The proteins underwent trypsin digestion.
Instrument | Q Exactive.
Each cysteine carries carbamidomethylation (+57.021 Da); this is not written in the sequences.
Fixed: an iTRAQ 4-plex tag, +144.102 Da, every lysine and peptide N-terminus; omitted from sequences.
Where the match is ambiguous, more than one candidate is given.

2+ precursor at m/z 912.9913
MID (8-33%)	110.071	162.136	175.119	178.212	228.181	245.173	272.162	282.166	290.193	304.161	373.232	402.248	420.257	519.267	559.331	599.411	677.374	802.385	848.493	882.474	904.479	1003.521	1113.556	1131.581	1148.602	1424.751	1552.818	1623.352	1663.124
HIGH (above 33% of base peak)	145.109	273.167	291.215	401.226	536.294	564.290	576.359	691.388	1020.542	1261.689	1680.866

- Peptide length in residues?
  12 residues.

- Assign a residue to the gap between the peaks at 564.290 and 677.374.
  The gap comes to 113.084. The residue that fits is leucine or isoleucine (L/I), residue mass 113.084.

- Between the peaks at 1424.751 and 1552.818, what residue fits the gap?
  Peak-to-peak difference 128.067; matches glutamine (Q), residue mass 128.059.

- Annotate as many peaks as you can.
  145.109: tag ion, 245.173: a1+, 273.167: b1+, 291.215: y1+, 373.232: a2+, 401.226: b2+, 402.248: y2-H2O+, 420.257: y2+, 536.294: a3+, 559.331: y3-NH3+, 564.290: b3+, 576.359: y3+, 677.374: b4+, 691.388: y4+, 904.479: p-NH3++, 1003.521: y7-NH3+, 1020.542: y7+, 1131.581: y8-NH3+, 1148.602: y8+, 1261.689: y9+, 1424.751: y10+, 1552.818: y11+

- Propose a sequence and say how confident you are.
  QQYLQSIEDREK, high, 99%

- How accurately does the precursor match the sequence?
  A theoretical m/z of 912.9883 puts the error at +3.3 ppm.

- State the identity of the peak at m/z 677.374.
  m/z 677.374 = b4+; the first 4 residues (QQYL), charge 1+.